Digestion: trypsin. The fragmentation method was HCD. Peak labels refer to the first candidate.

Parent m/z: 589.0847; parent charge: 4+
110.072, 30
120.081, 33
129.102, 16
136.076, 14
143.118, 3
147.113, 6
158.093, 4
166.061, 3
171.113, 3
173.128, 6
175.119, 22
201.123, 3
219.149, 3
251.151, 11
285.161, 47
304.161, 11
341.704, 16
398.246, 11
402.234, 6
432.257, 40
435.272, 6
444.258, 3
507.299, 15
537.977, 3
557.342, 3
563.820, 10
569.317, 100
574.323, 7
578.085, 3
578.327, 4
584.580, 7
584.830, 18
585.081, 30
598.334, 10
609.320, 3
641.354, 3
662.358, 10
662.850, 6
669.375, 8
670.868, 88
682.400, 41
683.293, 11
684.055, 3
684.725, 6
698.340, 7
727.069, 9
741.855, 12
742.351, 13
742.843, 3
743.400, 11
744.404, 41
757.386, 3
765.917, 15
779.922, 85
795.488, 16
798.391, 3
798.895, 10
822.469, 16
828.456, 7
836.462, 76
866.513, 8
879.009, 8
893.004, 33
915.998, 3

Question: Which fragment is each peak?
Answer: {"Imm-H": 110.072, "Imm-F": 120.081, "y1-17": 158.093, "internal VT-28": 173.128, "y1": 175.119, "internal VT": 201.123, "internal IH": 251.151, "y4(2+)": 285.161, "y2": 304.161, "y5(2+)": 341.704, "y6(2+)": 398.246, "y3": 432.257, "internal ALIH": 435.272, "b4": 444.258, "y8(2+)": 507.299, "b5": 557.342, "b10(2+)": 563.820, "y4": 569.317, "parent-18(4+)": 584.580, "parent-17(4+)": 584.830, "parent-17(4+) M+1": 585.081, "b17(3+)": 641.354, "b12-17(2+)": 662.358, "y11-17(2+)": 662.850, "b12(2+)": 670.868, "y5": 682.400, "b18(3+)": 684.055, "b19(3+)": 727.069, "b7": 743.400, "b13(2+)": 744.404, "b14(2+)": 779.922, "y6": 795.488, "b15(2+)": 836.462, "y7": 866.513, "b16(2+)": 893.004}

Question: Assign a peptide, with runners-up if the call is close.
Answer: RVTSIADRLNVDFALIHKER [very strong, 99%]